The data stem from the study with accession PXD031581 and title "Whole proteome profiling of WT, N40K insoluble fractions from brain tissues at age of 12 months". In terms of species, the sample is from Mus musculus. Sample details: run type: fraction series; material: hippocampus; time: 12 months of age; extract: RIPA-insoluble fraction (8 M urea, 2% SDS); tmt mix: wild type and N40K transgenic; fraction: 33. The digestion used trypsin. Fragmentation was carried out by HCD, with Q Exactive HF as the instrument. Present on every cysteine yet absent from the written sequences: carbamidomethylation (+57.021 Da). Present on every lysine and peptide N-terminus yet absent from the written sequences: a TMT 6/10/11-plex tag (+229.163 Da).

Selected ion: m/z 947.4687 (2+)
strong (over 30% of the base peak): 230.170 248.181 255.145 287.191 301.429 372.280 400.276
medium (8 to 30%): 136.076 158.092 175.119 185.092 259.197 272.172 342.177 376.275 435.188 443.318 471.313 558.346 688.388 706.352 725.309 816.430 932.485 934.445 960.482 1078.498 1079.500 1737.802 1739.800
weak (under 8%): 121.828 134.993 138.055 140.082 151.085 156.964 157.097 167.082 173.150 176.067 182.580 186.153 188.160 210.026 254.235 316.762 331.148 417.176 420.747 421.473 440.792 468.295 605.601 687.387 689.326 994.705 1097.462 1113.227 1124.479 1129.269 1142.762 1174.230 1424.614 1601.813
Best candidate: GIASEEGSPMPSYSPR (99%)
Modified residues: only the fixed ones; Bond coverage: 10 of 15; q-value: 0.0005; Protein: Centrosome-associated protein 350 (Cep350, E9Q309); Species: Mus musculus
Marked peaks: whole tag at 230.170, b1 at 287.191, a2 at 372.280, b2 at 400.276, y2-NH3 at 255.145, y1 at 175.119, y2 at 272.172, b3 at 471.313, b8 at 960.482, b6 at 816.430, a1 at 259.197, imm. Y at 136.076, y10 13C at 1079.500, int(SP) at 185.092, y10 at 1078.498, b4 at 558.346, y1-NH3 at 158.092, int(PSYS) at 435.188, y3-NH3 at 342.177, a3 at 443.318, a8 at 932.485, y6 at 706.352, y8 at 934.445, b5 at 687.387, y6-NH3 at 689.326, int(SP-CO) at 157.097, int(SP-H2O) at 167.082